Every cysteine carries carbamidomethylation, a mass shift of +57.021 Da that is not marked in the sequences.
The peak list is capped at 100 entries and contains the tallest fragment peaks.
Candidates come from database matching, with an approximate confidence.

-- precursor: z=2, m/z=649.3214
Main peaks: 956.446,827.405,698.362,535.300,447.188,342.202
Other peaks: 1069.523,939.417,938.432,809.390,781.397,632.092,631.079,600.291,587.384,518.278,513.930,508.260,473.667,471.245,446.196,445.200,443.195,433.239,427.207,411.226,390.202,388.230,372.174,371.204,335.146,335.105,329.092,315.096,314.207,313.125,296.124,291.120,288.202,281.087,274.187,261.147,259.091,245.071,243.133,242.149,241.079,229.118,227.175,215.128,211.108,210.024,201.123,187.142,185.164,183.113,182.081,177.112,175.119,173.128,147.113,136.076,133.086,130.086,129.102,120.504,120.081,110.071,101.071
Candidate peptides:
1) (fo)-SLLEEYFNVR, fairly confident
Precursor mass error: -5.2 ppm | Intensity explained: 67% | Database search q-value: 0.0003 | Order not fixed by the main ion series: S1-L2
Assignments: F immonium at 120.081, Y immonium at 136.076, y1 at 175.119, a2 at 201.123, b2-H2O at 211.108, int LL at 227.175, b2 at 229.118, int EE-H2O at 241.079, int LE at 243.133, int EE at 259.091, y2 at 274.187, a3 at 314.207, b3 at 342.202, y3-NH3 at 371.204, int LEE at 372.174, y3 at 388.230, b4 at 471.245, y4 at 535.300, b5 at 600.291, y5 at 698.362, y6-H2O at 809.390, y6 at 827.405, y7-H2O at 938.432, y7-NH3 at 939.417, y7 at 956.446, y8 at 1069.523

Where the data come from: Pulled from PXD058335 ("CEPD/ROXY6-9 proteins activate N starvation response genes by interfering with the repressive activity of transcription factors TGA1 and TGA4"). Origin (species): Arabidopsis thaliana. Experimental condition: strain: Col-0; material: root; treatment: biotin 150 µM, 1 h; extract: streptavidin pull-down of biotinylated proteins. The peptides result from digestion with trypsin. Acquisition instrument: Q Exactive HF. Multiply charged fragments may be listed at their singly charged m/z, since the data were charge-deconvoluted.